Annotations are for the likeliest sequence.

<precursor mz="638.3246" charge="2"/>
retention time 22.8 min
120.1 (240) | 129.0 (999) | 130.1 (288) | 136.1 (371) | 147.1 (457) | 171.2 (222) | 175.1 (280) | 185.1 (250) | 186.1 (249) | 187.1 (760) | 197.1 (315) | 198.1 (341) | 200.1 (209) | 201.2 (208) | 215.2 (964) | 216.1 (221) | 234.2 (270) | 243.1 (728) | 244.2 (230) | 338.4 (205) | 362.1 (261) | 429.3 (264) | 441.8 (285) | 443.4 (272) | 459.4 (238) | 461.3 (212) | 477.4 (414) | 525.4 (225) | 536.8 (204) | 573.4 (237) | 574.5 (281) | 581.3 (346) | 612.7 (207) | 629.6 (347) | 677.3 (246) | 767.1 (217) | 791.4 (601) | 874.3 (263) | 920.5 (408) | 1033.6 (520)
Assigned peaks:
m/z 147.1: y(1) +K
m/z 234.2: y(2) +S
m/z 362.1: y(4) +AG
m/z 477.4: y(5) +D
m/z 677.3: y(7) +SI
m/z 791.4: y(8) +N
m/z 920.5: y(9) +E
m/z 1033.6: y(10) +I
m/z 243.1: b(2) +EI
m/z 129.0: y(1)-H2O
m/z 581.3: b(5)-H2O
m/z 215.2: a(2)
m/z 629.6: parent-H2O^2+
Best match: EIIENSIDAGSK
Probability correct: 99%
Elemental formula: C53H90N14O22
Calculated monoisotopic mass: 1274.6354 Da
Precursor mass error: -0.6 ppm
Cleavages seen: 8 of 11
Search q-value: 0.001
From protein: DNA mismatch repair protein MutL (mutL, P57633)
Order not shown by the fragments: E1-I2, S6-I7, A9-G10

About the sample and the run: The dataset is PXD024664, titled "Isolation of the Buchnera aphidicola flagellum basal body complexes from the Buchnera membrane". The biological material was derived from Buchnera aphidicola str. APS (Acyrthosiphon pisum). Digestion protease: trypsin. MS used: Orbitrap Fusion. Expect fragment mass errors of up to 0.5 m/z.